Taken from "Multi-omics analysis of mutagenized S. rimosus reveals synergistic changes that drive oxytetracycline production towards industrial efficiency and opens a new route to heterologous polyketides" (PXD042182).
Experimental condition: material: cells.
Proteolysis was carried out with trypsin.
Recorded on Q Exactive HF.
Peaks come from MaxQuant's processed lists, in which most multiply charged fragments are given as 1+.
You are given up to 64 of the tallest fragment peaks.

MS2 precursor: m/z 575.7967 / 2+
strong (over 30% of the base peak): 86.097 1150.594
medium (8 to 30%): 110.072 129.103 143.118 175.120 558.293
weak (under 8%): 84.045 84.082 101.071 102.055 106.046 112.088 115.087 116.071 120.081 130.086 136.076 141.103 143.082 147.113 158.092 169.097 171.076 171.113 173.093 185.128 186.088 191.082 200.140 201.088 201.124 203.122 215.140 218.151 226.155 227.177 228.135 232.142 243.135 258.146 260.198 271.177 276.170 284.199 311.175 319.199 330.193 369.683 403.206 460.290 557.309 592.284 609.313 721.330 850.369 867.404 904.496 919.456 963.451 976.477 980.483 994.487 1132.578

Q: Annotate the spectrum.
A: y1+ +R (175.120) | y4+ +YRD (609.313) | y5++ +E (369.683) | y6+ +E (867.404) | y7+ +I (980.483) | b2+ +GI (171.113) | b3+ +I (284.199) | b8+ (976.477) | y1-NH3+ (158.092) | y4-NH3+ (592.284) | y5-NH3+ (721.330) | y6-NH3+ (850.369) | y7-NH3+ (963.451) | a2+ (143.118) | precursor+ (1150.594) | immonium E-H2O (84.045) | immonium L/I (86.097) | immonium E (102.055) | immonium R-NH3 (112.088) | immonium Y (136.076)

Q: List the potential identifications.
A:
#1 GIIEEYRDR (confidence 0.99)

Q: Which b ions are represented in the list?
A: b2, b3 and b8.

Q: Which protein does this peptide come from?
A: Threonine synthase (thrC2, A0ABY3YYI6), residues 13 to 21.

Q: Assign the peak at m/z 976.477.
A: At m/z 976.477: b8+, corresponding to the first 8 residues (GIIEEYRD), charge 1+.

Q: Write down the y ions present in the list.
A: y1, y4, y5, y6 and y7.